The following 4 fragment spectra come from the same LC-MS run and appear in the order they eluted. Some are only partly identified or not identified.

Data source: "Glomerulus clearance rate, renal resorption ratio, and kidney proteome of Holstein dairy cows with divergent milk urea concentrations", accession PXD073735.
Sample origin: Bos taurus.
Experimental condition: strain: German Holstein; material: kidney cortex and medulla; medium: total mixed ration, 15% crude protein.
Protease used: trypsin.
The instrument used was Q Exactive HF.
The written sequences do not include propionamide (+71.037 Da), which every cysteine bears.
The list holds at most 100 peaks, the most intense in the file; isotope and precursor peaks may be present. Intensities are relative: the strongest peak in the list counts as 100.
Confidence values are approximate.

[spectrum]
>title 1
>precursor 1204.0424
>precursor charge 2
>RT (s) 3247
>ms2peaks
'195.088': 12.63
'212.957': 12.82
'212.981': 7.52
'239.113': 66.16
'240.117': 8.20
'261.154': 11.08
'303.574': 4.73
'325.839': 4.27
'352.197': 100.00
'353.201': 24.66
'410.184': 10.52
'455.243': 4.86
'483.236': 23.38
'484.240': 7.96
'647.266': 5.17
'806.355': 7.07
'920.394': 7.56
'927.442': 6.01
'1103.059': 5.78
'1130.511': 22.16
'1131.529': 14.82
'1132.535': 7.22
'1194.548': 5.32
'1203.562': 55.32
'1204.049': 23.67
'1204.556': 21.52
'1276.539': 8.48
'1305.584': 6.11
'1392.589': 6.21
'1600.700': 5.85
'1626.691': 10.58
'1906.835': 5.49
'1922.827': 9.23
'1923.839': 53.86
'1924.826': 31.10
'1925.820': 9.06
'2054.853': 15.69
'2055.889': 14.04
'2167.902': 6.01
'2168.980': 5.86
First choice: THIMPAEFSSCPLN(+0.98)SDEDVNK picked at isotope +1 - strong or THIMPAEFSSCPLNSDEDVNK picked at isotope +2 - very weak
Observed mass: 2406.070 Da (M+1 peak)
Assigned peaks (first sequence):
m/z 239.113: b2
m/z 240.117: b2 13C
m/z 261.154: y2
m/z 352.197: b3
m/z 353.201: b3 13C
m/z 455.243: a4
m/z 483.236: b4
m/z 484.240: b4 13C
m/z 806.355: y7
m/z 927.442: b8
m/z 1131.529: y10
m/z 1132.535: y10 13C
m/z 1194.548: prec-H2O^2
m/z 1305.584: y11
m/z 1392.589: y12
m/z 1600.700: b14
m/z 1626.691: y14
m/z 1906.835: y17-NH3
m/z 1923.839: y17
m/z 2054.853: y18

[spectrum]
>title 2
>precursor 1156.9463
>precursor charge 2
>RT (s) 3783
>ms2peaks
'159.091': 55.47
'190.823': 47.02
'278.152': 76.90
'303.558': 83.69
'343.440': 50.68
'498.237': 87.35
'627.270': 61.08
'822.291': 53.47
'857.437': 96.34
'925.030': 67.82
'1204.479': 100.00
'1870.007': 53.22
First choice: DQN(+0.98)GTWEM(+15.99)ESNDNFEGYMK picked at isotope +1 - weak or DQNGTWEM(+15.99)ESNDNFEGYMK picked at isotope +2 - very weak
Observed mass: 2311.878 Da (M+1 peak)
Assigned peaks (first sequence):
m/z 159.091: imm(W)
m/z 278.152: y2
m/z 498.237: y4
m/z 627.270: y5
m/z 1204.479: y10

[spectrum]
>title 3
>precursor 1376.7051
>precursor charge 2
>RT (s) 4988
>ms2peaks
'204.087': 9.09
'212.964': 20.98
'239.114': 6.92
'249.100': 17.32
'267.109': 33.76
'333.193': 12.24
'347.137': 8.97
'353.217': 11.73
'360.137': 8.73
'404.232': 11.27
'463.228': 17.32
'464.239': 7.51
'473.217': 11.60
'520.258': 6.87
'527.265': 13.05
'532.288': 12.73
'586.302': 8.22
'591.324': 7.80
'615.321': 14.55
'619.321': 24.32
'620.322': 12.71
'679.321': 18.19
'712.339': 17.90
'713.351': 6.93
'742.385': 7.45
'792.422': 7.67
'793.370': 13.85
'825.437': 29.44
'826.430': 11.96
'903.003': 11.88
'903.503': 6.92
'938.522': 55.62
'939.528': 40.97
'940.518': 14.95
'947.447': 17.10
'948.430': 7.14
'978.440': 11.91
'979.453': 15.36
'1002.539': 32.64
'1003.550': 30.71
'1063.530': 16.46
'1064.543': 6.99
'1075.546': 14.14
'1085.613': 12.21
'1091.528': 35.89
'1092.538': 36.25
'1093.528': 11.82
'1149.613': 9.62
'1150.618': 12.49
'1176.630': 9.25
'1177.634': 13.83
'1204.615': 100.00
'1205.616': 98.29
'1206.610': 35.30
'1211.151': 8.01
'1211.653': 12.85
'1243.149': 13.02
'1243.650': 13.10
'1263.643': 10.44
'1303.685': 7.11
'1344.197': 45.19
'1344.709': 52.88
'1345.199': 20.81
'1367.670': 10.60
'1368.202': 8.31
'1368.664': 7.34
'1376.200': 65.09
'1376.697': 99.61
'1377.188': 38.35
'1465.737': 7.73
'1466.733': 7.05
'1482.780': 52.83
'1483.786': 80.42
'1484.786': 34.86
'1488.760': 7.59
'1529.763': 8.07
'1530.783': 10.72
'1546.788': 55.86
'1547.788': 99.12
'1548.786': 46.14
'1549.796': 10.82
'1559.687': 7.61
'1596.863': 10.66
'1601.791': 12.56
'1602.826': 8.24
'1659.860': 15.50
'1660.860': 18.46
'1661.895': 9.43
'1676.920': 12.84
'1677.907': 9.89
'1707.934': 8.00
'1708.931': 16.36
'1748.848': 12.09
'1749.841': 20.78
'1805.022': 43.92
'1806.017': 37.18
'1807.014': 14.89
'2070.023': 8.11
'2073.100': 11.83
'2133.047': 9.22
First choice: HEPVGVCGQIIPWNFPLLM(+15.99)QAWK picked at isotope +2 - very strong
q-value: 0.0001
Observed mass: 2751.396 Da (M+2 peak)
Assigned peaks:
m/z 239.114: a2
m/z 249.100: b2-H2O
m/z 267.109: b2
m/z 333.193: y2
m/z 347.137: internal-M(+15.99)QA
m/z 353.217: internal-PVGV
m/z 360.137: internal-CGQ
m/z 404.232: y3
m/z 463.228: b4
m/z 473.217: internal-CGQI
m/z 520.258: b5
m/z 527.265: internal-PVGVC
m/z 532.288: y4
m/z 591.324: a6
m/z 615.321: y5-CH4SO
m/z 619.321: b6
m/z 620.322: b6 13C
m/z 679.321: y5
m/z 792.422: y6
m/z 793.370: b7
m/z 978.440: b9
m/z 1002.539: y8
m/z 1003.550: y8 13C
m/z 1063.530: a10
m/z 1064.543: a10 13C
m/z 1085.613: y9-CH4SO
m/z 1091.528: b10
m/z 1092.538: b10 13C
m/z 1149.613: y9
m/z 1150.618: y9 13C
m/z 1204.615: b11
m/z 1205.616: b11 13C
m/z 1206.610: b11 13C2
m/z 1263.643: y10
m/z 1482.780: y12-CH4SO
m/z 1483.786: y12-CH4SO 13C
m/z 1484.786: y12-CH4SO 13C2
m/z 1529.763: y12-NH3
m/z 1546.788: y12
m/z 1547.788: y12 13C
m/z 1548.786: y12 13C2
m/z 1549.796: y12 13C3
m/z 1601.791: b14
m/z 1659.860: y13
m/z 1660.860: y13 13C
m/z 1748.848: b15
m/z 1749.841: b15 13C

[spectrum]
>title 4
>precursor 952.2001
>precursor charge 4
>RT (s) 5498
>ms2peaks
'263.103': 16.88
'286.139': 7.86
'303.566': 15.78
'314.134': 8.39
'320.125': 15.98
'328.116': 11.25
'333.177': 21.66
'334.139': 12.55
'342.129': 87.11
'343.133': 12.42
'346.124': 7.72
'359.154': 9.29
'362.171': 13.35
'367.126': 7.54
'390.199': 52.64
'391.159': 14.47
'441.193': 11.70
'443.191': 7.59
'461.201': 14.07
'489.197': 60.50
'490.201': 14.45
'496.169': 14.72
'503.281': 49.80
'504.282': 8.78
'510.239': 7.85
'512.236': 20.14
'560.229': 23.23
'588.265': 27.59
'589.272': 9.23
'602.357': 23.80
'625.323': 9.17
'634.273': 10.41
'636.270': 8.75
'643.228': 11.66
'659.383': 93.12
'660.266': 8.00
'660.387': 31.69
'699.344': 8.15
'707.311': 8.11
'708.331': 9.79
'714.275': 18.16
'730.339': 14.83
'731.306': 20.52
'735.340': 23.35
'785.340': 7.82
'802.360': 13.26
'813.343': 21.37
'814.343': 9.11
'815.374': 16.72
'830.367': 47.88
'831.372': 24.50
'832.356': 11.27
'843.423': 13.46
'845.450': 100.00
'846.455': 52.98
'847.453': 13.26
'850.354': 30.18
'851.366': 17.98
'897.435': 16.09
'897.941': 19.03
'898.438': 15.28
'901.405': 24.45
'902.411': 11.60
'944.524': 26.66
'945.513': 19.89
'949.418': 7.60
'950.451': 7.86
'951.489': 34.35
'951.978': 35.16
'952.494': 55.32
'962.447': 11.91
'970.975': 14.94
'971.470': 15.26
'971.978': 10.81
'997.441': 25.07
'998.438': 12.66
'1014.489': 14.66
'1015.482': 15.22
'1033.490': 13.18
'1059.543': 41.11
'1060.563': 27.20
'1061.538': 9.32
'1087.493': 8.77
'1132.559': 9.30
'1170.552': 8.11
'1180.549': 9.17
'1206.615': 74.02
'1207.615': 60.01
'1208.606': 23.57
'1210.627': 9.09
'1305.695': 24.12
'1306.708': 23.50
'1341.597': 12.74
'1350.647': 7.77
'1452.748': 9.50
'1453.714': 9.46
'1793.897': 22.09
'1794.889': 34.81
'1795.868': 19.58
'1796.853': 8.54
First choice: GNPDEFAVALDETLGDFAFPDEFVFDVWGVIGDAK picked at isotope +3 - very strong
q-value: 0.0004
Observed mass: 3804.771 Da (M+3 peak)
Assigned peaks:
m/z 263.103: internal-DF
m/z 286.139: internal-LGD
m/z 320.125: internal-GDF
m/z 328.116: internal-DET-H2O
m/z 333.177: y3
m/z 334.139: internal-DFA
m/z 342.129: internal-PDE
m/z 343.133: internal-PDE 13C
m/z 346.124: internal-DET
m/z 362.171: internal-VFD
m/z 367.126: b4-NH3
m/z 390.199: y4
m/z 391.159: internal-GDFA
m/z 489.197: internal-PDEF
m/z 490.201: internal-PDEF 13C
m/z 496.169: b5-NH3
m/z 503.281: y5
m/z 504.282: y5 13C
m/z 588.265: internal-PDEFV
m/z 589.272: internal-PDEFV 13C
m/z 602.357: y6
m/z 643.228: b6-NH3
m/z 659.383: y7
m/z 660.266: b6
m/z 660.387: y7 13C
m/z 714.275: b7-NH3
m/z 731.306: b7
m/z 735.340: internal-PDEFVF
m/z 813.343: b8-NH3
m/z 814.343: b8-NH3 13C
m/z 830.367: b8
m/z 831.372: b8 13C
m/z 845.450: y8
m/z 846.455: y8 13C
m/z 847.453: y8 13C2
m/z 897.435: y16^2
m/z 897.941: y16^2 13C
m/z 898.438: y16^2 13C2
m/z 901.405: b9
m/z 902.411: b9 13C
m/z 944.524: y9
m/z 962.447: y17-NH3^2
m/z 970.975: y17^2
m/z 971.470: y17^2 13C
m/z 971.978: y17^2 13C2
m/z 1014.489: b10
m/z 1059.543: y10
m/z 1206.615: y11
m/z 1207.615: y11 13C
m/z 1305.695: y12
m/z 1306.708: y12 13C
m/z 1341.597: b13-H2O
m/z 1452.748: y13
m/z 1793.897: y16
m/z 1794.889: y16 13C